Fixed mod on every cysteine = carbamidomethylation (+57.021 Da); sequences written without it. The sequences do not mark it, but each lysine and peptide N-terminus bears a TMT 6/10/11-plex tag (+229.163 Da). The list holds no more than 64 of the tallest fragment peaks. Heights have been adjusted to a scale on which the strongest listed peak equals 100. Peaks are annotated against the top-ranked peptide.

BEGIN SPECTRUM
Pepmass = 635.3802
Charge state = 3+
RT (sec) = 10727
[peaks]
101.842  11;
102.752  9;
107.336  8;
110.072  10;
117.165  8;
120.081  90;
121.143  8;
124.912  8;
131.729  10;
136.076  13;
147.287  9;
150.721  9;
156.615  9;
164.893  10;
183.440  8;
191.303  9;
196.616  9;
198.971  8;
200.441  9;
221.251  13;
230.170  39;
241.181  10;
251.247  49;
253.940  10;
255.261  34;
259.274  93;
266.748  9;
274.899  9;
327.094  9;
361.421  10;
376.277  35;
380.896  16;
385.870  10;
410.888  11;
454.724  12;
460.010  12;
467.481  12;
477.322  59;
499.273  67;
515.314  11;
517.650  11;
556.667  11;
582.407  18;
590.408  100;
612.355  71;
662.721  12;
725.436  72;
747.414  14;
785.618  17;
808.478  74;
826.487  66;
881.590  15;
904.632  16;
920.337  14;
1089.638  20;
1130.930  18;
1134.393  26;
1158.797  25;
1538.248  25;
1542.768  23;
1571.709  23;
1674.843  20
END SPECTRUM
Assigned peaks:
y1+ +K	376.277
y2+ +T	477.322
y3+ +I	590.408
b3+ +GPD	499.273
b4+ +L	612.355
b5+ +L	725.436
b6+ +T	826.487
b6-H2O+	808.478
imm F	120.081
cleaved tag	230.170
Suggested sequence: GPDLLTFQNVITK, probability 0.99
Precursor error: +0.2 ppm
Matched intensity: 46%
Source protein: TLDc domain-containing protein (AM593_06913, A0A3L5TRR6)
Organism: Mytilus galloprovincialis
Measured neutral mass: 1903.119 Da

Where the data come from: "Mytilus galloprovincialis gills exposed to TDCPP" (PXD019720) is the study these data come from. The material is from Mytilus galloprovincialis. Experimental condition: run type: fraction series; material: gills; mixed conditions: control, solvent control (acetone) and TDCPP 10 µg/L at 7 and 28 days; extract: high pH reversed-phase peptide fraction; fraction: fraction 7. The digestion used trypsin. The mass spectrometer was LTQ Orbitrap Elite.